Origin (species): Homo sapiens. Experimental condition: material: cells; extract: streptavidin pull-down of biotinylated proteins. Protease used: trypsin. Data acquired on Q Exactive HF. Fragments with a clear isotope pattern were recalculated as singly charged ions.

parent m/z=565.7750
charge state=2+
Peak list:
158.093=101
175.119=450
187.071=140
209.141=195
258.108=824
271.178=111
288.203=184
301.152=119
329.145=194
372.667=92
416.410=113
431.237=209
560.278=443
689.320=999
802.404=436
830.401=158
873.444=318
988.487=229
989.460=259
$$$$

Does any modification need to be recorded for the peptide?
No reportable modification.

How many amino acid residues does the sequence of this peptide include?
The peptide has 10 residues.

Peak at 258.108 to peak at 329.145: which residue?
gap=71.037; residue=alanine (A); residue mass=71.037

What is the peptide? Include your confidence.
AADALEEQQR (prob. 0.99)

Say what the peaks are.
175.119: y_1; 431.237: y_3; 560.278: y_4; 689.320: y_5; 802.404: y_6; 873.444: y_7; 258.108: b_3; 329.145: b_4; 158.093: y_1-NH3; 301.152: a_4; 187.071: int(AD)